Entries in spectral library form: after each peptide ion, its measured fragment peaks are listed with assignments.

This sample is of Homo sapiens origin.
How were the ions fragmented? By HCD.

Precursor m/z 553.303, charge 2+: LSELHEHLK
110.071;7 immonium H
120.081;4
120.844;3
129.102;13 y1-H2O
130.086;13 y1-NH3
147.113;26 y1
163.097;4
173.128;11 a2
183.113;10 b2-H2O
201.123;9 b2
217.082;5 internal-SE
236.932;4
260.197;22 y2
312.155;34 b3-H2O
330.167;10 b3
336.676;7
397.255;30 y3
408.348;6
428.849;7
444.239;22 y7-H2O++
448.955;6
453.245;27 y7++
454.973;100
464.957;8
479.977;23
490.958;27
496.763;68 y8++
496.982;9
526.298;27 y4
544.300;24 precursor-H2O++
596.273;8
663.358;67 y5
709.356;9 b6
758.389;6
776.443;42 y6
818.411;8 a7
846.402;40 b7
905.486;34 y7
959.495;10 b8
977.506;8
992.522;47 y8
Posterior probability: 99%

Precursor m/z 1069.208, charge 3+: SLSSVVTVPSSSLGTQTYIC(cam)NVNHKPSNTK
256.129;4
270.145;2 b3-H2O
282.181;3
288.156;3 b3
339.167;7
357.177;8 b4-H2O
369.214;4
428.252;4
438.236;12
446.262;3 a5
456.246;16 b5-H2O
468.283;2
474.257;5 b5
537.305;5
539.285;4
546.289;24 y5
555.315;7 b6-H2O
573.328;3 b6
638.353;12
656.363;9 b7-H2O
674.380;7 b7
737.420;5
755.431;6 b8-H2O
767.428;3
811.439;3 y7
897.462;2
905.968;6
906.469;14
925.488;4 y8
980.513;3
981.490;6 y17++
1038.028;3 y18++
1052.539;4
1081.538;3 y19++
1125.049;3 y20++
1135.558;3
1138.594;3 y10
1153.041;3
1195.682;6
1208.104;10 y22-H2O++
1208.588;19 y22-NH3++
1217.101;100 y22++
1218.075;22
1258.115;2 b24-NH3++
1266.639;12 b24++
1267.605;3
1295.616;4
1296.614;5
1298.626;8 y11
1308.649;4 y24-NH3++
1317.163;18 y24++
1318.136;5
1358.183;4 y25-NH3++
1366.692;17 y25++
1411.711;5 y12
1416.709;3
1503.739;2
1574.777;4 y13
1591.850;2
1675.827;5 y14
1759.817;2
1803.874;2 y15
1887.908;11 y16-NH3
1961.959;5 y17
Posterior probability: 99%

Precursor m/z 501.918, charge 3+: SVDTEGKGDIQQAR
100.113;5
102.056;5 immonium E
114.092;7
117.115;4
121.122;5
129.103;37
130.087;5
136.076;7
147.114;16
159.114;100 a2
167.056;3
175.120;16 y1
186.125;12 internal-GK
187.109;17 b2
189.088;6 internal-DT-CO
199.072;6 internal-DT-H2O
217.083;6 internal-DT
219.114;7
221.511;3
221.525;5
224.141;3
226.119;6
231.099;3 internal-TE
241.083;3
242.151;24 internal-IQ
242.188;4
243.135;4
244.130;5
246.158;4 y2
260.198;23
261.157;7
264.081;4
268.121;3
271.177;3
274.189;3
288.204;22
299.063;8
302.136;3 b3
328.115;6
355.236;9
374.217;7 y3
387.129;3
388.256;3
458.256;5 y8++
483.222;6
483.331;12
484.205;5
484.314;20
486.767;14 y9++
542.284;8 y10-H2O++
551.289;6 y10++
601.812;10 y11++
615.359;12 y5
650.320;7 y12-H2O++
659.326;22 y12++
706.338;4
707.341;8
730.387;6 y6
744.406;4
787.409;44 y7
815.438;4
915.501;5 y8
972.526;13 y9
1101.569;3 y10
Posterior probability: 99%